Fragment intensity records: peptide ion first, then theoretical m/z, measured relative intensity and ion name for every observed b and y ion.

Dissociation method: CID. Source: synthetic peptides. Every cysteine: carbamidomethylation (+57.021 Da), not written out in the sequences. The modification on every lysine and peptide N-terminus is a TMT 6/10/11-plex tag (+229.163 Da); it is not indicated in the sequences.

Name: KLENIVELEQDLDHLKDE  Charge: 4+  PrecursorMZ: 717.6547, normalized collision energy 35
294.218: 2 <b1 2+>
350.760: 4 <b2 2+>
415.281: 19 <b3 2+>
435.748: 36 <y5 2+>
472.302: 26 <b4 2+>
493.261: 9 <y6 2+>
528.845: 38 <b5 2+>
549.803: 25 <y7 2+>
571.623: 4 <y12 3+>
578.379: 47 <b6 2+>
587.428: 8 <b1>
604.646: 4 <y13 3+>
607.317: 4 <y8 2+>
620.345: 64 <y3>
642.900: 98 <b7 2+>
671.346: 6 <y9 2+>
680.355: 6 <y15 3+>
699.442: 43 <b8 2+>
700.512: 9 <b2>
723.369: 6 <y16 3+>
733.429: 42 <y4>
735.867: 8 <y10 2+>
750.091: 25 <b15 3+>
763.963: 62 <b9 2+>
792.409: 13 <y11 2+>
827.993: 19 <b10 2+>
829.555: 11 <b3>
856.931: 13 <y12 2+>
869.177: 2 <b16 3+>
870.488: 19 <y5>
885.506: 100 <b11 2+>
906.465: 21 <y13 2+>
907.519: 6 <b17 3+>
942.048: 15 <b12 2+>
943.598: 6 <b4>
963.007: 4 <y14 2+>
985.515: 15 <y6>
999.562: 92 <b13 2+>
1020.028: 8 <y15 2+>
1056.682: 6 <b5>
1068.091: 2 <b14 2+>
1084.550: 2 <y16 2+>
1098.599: 2 <y7>
1155.750: 6 <b6>
1213.626: 2 <y8>
1284.793: 4 <b7>
1526.919: 2 <b9>

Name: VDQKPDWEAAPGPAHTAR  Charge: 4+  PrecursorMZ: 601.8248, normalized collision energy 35
242.635: 1 <y4 2+>
326.680: 12 <y6 2+>
347.204: 3 <y3>
355.191: 6 <y7 2+>
403.717: 75 <y8 2+>
439.236: 6 <y9 2+>
444.266: 6 <b2>
460.221: 1 <y13 3+>
465.295: 34 <b4 2+>
474.754: 2 <y10 2+>
484.263: 6 <y4>
492.572: 1 <y14 3+>
513.821: 2 <b5 2+>
539.275: 2 <y11 2+>
555.300: 3 <y5>
571.335: 28 <b6 2+>
572.324: 7 <b3>
611.658: 1 <y15 3+>
632.315: 5 <y12 2+>
652.353: 14 <y6>
654.345: 7 <y16 3+>
664.374: 13 <b7 2+>
686.698: 2 <b15 3+>
692.687: 2 <y17 3+>
709.374: 8 <y7>
720.381: 3 <b16 3+>
728.895: 34 <b8 2+>
738.355: 5 <y14 2+>
744.060: 2 <b17 3+>
764.414: 48 <b9 2+>
799.933: 100 <b10 2+>
806.427: 46 <y8>
877.464: 8 <y9>
948.501: 1 <y10>
961.015: 2 <b14 2+>

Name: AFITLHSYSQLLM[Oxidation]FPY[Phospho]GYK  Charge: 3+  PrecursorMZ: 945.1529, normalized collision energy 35
301.207: 1 <b1>
376.276: 10 <y1>
448.276: 2 <b2>
456.779: 2 <b6 2+>
468.725: 8 <y5 2+>
500.295: 4 <b7 2+>
539.339: 2 <y2>
542.259: 6 <y6 2+>
561.360: 4 <b3>
581.827: 4 <b8 2+>
596.361: 5 <y3>
615.777: 2 <y7 2+>
625.343: 4 <b9 2+>
662.407: 3 <b4>
672.319: 3 <y8 2+>
689.372: 28 <b10 2+>
728.861: 2 <y9 2+>
745.914: 65 <b11 2+>
775.492: 7 <b5>
802.456: 51 <b12 2+>
836.406: 2 <y11 2+>
839.390: 13 <y4>
875.974: 100 <b13 2+>
912.550: 28 <b6>
917.938: 12 <y12 2+>
936.443: 40 <y5>
949.508: 1 <b14 2+>
961.454: 1 <y13 2+>
998.034: 2 <b15 2+>
999.582: 3 <b7>
1083.511: 40 <y6>
1086.526: 3 <y15 2+>
1119.549: 2 <b16 2+>
1148.060: 2 <b17 2+>
1162.646: 3 <b8>
1229.591: 7 <b18 2+>
1230.547: 19 <y7>
1249.678: 3 <b9>
1343.631: 10 <y8>
1377.736: 2 <b10>
1456.715: 2 <y9>
1490.820: 2 <b11>
1603.905: 2 <b12>
1671.806: 1 <y11>
1750.940: 1 <b13>
1898.008: 2 <b14>

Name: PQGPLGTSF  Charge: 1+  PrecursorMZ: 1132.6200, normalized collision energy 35
455.282: 58 <b2>
512.303: 56 <b3>
609.356: 10 <b4>
621.324: 8 <y6>
678.346: 10 <y7>
722.440: 78 <b5>
779.461: 69 <b6>
806.404: 1 <y8>
880.509: 100 <b7>
967.541: 79 <b8>

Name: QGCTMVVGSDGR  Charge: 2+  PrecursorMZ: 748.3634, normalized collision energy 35
232.140: 34 <y2>
347.167: 2 <y3>
358.229: 13 <b1>
415.250: 4 <b2>
434.199: 1 <y4>
491.221: 11 <y5>
575.281: 7 <b3>
590.289: 11 <y6>
676.329: 7 <b4>
689.358: 7 <y7>
807.369: 20 <b5>
820.398: 6 <y8>
906.438: 36 <b6>
921.446: 8 <y9>
1005.506: 35 <b7>
1062.527: 6 <b8>
1081.476: 5 <y10>
1138.498: 29 <y11>
1149.559: 5 <b9>
1264.586: 100 <b10>
1321.608: 5 <b11>